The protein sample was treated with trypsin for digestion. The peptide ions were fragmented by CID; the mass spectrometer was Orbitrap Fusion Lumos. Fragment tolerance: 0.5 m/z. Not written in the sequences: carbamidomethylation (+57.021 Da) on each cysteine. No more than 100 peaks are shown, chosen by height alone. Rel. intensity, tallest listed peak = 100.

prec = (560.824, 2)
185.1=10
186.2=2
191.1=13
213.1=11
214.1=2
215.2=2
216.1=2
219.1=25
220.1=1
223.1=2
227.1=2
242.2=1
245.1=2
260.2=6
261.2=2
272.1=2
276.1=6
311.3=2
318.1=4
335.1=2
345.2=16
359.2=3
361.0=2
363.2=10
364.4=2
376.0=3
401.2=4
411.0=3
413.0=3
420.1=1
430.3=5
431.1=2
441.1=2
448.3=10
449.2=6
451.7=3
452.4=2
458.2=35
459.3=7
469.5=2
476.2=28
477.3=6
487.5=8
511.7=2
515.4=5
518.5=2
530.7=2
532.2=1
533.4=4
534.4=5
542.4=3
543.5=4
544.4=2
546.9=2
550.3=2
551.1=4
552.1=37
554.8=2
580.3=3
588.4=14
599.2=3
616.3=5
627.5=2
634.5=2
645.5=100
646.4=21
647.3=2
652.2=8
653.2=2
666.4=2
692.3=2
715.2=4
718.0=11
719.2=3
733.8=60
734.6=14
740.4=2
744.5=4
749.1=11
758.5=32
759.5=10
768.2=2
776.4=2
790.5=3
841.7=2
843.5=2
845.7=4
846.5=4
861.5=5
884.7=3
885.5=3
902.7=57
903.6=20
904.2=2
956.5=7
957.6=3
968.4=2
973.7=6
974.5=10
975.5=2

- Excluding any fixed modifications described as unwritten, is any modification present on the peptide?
  The answer is no.

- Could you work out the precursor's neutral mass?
  A neutral mass of 1119.633 Da follows from (m/z − 1.00728) × 2.

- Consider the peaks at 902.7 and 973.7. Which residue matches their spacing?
  The gap is 71.0, which matches alanine (A), residue mass 71.0.

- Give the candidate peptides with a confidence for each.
  1. FAGSIGTQVLK (prob. 0.99)

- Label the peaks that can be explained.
  645.5 = y6, 902.7 = y9, 552.1 = precursor-H2O^2, 458.2 = b5-H2O, 758.5 = y7, 476.2 = b5, 219.1 = b2, 646.4 = y6 iso1, 903.6 = y9 iso1, 345.2 = b4-H2O, 588.4 = y5, 191.1 = a2, 363.2 = b4, 974.5 = b10, 759.5 = y7 iso1, 448.3 = a5, 487.5 = y4 or y10^2, 459.3 = b5-H2O iso1, 260.2 = y2, 973.7 = y10, 477.3 = b5 iso1, 515.4 = b6-H2O, 861.5 = b9, 616.3 = b7-H2O, 533.4 = b6, 359.2 = y3, 884.7 = y9-H2O, 634.5 = b7, 627.5 = y6-H2O, 843.5 = b9-H2O, 740.4 = y7-H2O, 975.5 = b10 iso1, 364.4 = b4 iso1